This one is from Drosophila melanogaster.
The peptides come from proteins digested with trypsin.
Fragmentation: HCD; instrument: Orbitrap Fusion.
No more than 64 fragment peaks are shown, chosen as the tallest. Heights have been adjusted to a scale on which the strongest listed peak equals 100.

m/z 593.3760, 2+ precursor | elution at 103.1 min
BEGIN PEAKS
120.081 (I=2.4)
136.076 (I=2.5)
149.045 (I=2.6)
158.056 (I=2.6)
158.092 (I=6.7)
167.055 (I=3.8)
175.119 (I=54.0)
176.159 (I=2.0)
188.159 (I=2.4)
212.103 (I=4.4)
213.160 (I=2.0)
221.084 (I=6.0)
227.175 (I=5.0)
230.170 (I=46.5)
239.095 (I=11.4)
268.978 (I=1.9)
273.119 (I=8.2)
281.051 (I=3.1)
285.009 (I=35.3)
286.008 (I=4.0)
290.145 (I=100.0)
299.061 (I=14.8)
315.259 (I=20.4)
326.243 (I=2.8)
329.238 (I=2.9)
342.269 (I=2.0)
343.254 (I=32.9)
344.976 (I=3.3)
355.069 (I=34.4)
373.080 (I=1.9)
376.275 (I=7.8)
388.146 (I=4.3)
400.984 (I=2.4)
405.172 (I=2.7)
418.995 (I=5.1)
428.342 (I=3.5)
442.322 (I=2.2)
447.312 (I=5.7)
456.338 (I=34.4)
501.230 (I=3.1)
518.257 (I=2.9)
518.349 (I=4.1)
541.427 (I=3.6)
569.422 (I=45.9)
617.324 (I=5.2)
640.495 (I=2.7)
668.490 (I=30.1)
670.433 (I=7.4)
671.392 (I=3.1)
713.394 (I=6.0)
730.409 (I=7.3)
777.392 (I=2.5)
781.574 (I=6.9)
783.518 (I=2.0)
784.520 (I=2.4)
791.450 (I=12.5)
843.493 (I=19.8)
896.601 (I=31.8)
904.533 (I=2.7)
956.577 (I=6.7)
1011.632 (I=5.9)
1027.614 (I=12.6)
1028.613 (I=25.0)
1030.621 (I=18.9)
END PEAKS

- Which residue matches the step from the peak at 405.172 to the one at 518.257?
  Taking the difference yields 113.085, in agreement with leucine or isoleucine (L/I), residue mass 113.084.

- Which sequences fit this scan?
  (tmt)-ILLVLDDR (confidence 99%)

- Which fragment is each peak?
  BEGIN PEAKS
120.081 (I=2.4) ?
136.076 (I=2.5) ?
149.045 (I=2.6) ?
158.056 (I=2.6) ?
158.092 (I=6.7) y1-NH3
167.055 (I=3.8) ?
175.119 (I=54.0) y1
176.159 (I=2.0) ?
188.159 (I=2.4) ?
212.103 (I=4.4) ?
213.160 (I=2.0) LV internal
221.084 (I=6.0) ?
227.175 (I=5.0) LL internal
230.170 (I=46.5) intact tag
239.095 (I=11.4) ?
268.978 (I=1.9) ?
273.119 (I=8.2) y2-NH3
281.051 (I=3.1) ?
285.009 (I=35.3) ?
286.008 (I=4.0) ?
290.145 (I=100.0) y2
299.061 (I=14.8) ?
315.259 (I=20.4) a1
326.243 (I=2.8) LLV internal
329.238 (I=2.9) ?
342.269 (I=2.0) ?
343.254 (I=32.9) b1
344.976 (I=3.3) ?
355.069 (I=34.4) ?
373.080 (I=1.9) ?
376.275 (I=7.8) ?
388.146 (I=4.3) y3-NH3
400.984 (I=2.4) ?
405.172 (I=2.7) y3
418.995 (I=5.1) ?
428.342 (I=3.5) a2
442.322 (I=2.2) ?
447.312 (I=5.7) ?
456.338 (I=34.4) b2
501.230 (I=3.1) y4-NH3
518.257 (I=2.9) y4
518.349 (I=4.1) ?
541.427 (I=3.6) a3
569.422 (I=45.9) b3
617.324 (I=5.2) y5
640.495 (I=2.7) a4
668.490 (I=30.1) b4
670.433 (I=7.4) ?
671.392 (I=3.1) ?
713.394 (I=6.0) ?
730.409 (I=7.3) y6
777.392 (I=2.5) ?
781.574 (I=6.9) b5
783.518 (I=2.0) ?
784.520 (I=2.4) ?
791.450 (I=12.5) ?
843.493 (I=19.8) y7
896.601 (I=31.8) b6
904.533 (I=2.7) ?
956.577 (I=6.7) ?
1011.632 (I=5.9) b7
1027.614 (I=12.6) ?
1028.613 (I=25.0) ?
1030.621 (I=18.9) ?
END PEAKS

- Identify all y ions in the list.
  y1, y2, y3, y4, y5, y6 and y7.

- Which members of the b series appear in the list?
  b1, b2, b3, b4, b5, b6 and b7.

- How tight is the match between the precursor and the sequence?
  The theoretical m/z is 593.3739, which gives an error of +3.6 ppm.

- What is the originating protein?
  RE25285p (DS01368.1, Q7KTB0), residues 363 to 370 (not unique: other genes encoding it, 3).